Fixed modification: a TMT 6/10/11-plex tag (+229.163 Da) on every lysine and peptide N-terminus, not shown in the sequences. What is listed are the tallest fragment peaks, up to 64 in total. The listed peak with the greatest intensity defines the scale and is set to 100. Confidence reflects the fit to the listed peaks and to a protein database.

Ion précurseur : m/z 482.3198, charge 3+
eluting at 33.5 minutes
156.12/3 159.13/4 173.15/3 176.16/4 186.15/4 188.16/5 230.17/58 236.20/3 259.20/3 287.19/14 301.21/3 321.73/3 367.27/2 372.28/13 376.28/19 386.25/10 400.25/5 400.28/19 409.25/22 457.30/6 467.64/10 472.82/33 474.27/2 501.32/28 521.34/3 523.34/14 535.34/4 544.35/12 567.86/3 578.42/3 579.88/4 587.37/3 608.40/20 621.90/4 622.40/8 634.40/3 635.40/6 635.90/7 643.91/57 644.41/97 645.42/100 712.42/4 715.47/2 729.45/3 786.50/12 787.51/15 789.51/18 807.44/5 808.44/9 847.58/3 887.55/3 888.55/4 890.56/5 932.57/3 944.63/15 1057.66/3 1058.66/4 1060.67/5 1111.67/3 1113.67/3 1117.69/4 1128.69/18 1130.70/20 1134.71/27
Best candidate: GLTPNKK
P(correct): 99%
Chemical formula: C57[13C]12H120N13[15N]3O16 | Bond coverage: 6 of 6 | Observed mass: 1443.938 Da
Assigned peaks: y1 at 376.28, y2²⁺ at 367.27, y3 at 847.58, y4 at 944.63, y4²⁺ at 472.82, y5²⁺ at 523.34, y6²⁺ at 579.88, b1 at 287.19, b2 at 400.28, b3 at 501.32, b5 at 712.42, b6²⁺ at 535.34, a1 at 259.20, a2 at 372.28, cleaved tag at 230.17

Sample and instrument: Sample: Drosophila melanogaster. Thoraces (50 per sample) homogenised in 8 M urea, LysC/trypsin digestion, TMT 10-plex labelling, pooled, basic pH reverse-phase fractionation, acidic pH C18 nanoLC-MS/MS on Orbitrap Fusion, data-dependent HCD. Sample conditions: run type: fraction series; strain: w1118; material: thorax (skeletal muscle), male; mixed conditions: age 1 week and 8 weeks; fraction: 8. Proteolysis: trypsin. Mass spectrometer: Orbitrap Fusion. Fragmentation method: HCD.